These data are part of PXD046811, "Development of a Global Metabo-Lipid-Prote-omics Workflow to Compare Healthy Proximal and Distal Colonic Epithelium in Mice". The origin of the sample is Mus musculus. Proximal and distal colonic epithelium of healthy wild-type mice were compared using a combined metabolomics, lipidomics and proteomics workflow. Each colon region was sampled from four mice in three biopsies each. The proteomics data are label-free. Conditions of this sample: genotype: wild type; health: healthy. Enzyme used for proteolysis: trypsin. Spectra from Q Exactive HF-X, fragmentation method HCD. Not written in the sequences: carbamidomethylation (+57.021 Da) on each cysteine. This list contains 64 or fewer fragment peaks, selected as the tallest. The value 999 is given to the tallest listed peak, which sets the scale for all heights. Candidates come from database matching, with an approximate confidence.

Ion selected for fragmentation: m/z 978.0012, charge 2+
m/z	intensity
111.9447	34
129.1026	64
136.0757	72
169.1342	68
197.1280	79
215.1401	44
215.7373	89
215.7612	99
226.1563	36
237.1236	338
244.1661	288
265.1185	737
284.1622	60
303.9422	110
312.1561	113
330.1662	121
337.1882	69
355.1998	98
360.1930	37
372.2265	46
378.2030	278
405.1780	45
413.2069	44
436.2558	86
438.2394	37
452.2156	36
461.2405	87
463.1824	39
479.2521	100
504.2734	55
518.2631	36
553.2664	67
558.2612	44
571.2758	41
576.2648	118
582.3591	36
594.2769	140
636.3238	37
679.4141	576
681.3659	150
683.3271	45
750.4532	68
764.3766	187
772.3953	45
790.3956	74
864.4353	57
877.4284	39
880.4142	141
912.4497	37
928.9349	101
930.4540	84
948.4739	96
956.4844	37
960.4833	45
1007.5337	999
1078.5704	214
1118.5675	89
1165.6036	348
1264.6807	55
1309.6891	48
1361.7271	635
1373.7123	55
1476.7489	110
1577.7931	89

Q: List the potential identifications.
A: TYITDPVSAPCAPPLQPK - 99%

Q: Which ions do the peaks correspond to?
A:
- 129.1026: y1-H2O
- 136.0757: imm Y
- 169.1342: int(PV-CO)
- 197.1280: int(PV)
- 215.1401: int(IT)
- 226.1563: y2-H2O
- 237.1236: a2
- 244.1661: y2
- 265.1185: b2
- 284.1622: int(PVS)
- 312.1561: int(DPV)
- 330.1662: int(ITD)
- 355.1998: y3-NH3
- 360.1930: b3-H2O
- 372.2265: y3
- 378.2030: b3
- 436.2558: int(PPLQ)
- 461.2405: b4-H2O
- 479.2521: b4
- 504.2734: y9^2
- 576.2648: b5-H2O
- 582.3591: y5
- 594.2769: b5
- 679.4141: y6
- 681.3659: y13^2
- 750.4532: y7
- 772.3953: b7-H2O
- 790.3956: b7
- 877.4284: b8
- 930.4540: b9-H2O
- 948.4739: b9
- 1007.5337: y9
- 1078.5704: y10
- 1165.6036: y11
- 1264.6807: y12
- 1361.7271: y13
- 1476.7489: y14
- 1577.7931: y15

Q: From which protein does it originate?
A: Lipoma-preferred partner homolog (Lpp, Q8BFW7), residues 355 to 372.